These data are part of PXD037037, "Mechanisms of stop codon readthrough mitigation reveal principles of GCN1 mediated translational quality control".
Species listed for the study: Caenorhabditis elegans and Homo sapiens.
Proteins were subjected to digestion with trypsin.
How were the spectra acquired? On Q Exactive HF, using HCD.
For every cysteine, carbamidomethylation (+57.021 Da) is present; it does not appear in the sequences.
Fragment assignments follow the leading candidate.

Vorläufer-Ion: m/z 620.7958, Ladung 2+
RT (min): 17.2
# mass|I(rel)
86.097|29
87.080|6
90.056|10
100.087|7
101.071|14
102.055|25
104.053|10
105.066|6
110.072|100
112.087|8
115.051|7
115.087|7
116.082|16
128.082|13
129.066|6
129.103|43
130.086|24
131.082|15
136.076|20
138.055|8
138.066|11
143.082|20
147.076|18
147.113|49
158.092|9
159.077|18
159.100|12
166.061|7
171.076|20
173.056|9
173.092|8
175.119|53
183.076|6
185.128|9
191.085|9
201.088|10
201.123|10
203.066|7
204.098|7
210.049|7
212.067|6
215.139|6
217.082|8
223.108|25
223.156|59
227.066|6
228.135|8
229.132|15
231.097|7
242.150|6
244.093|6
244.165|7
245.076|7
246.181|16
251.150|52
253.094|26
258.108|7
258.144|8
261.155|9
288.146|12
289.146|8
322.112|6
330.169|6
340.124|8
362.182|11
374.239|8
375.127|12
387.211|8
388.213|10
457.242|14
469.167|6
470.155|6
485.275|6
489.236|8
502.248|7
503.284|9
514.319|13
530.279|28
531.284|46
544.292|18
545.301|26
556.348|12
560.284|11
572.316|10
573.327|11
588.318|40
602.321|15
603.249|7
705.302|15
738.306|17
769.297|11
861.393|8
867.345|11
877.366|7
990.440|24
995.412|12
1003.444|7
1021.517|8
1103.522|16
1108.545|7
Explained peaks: 86.097 L/I immonium, 101.071 Q immonium, 102.055 E immonium, 110.072 H immonium, 129.103 y1-H2O, 130.086 y1-NH3, 147.113 y1, 223.156 a2, 246.181 y2, 251.150 b2, 362.182 b3-H2O, 374.239 y3, 485.275 y4-H2O, 503.284 y4, 738.306 b6, 861.393 y7, 867.345 b7, 990.440 y8, 995.412 b8, 1103.522 y9
Top hit: HLEENDEQVK - 99%
PTMs: none
Molecular formula: C51H81N15O21
Cleavages seen: 7 of 9
Source protein: Amino acid transporter (glt-4, A0A7R9SUN6)
Protein's organism: Caenorhabditis elegans
Precursor neutral mass: 1239.577 Da
Order not shown by the fragments: E4-D6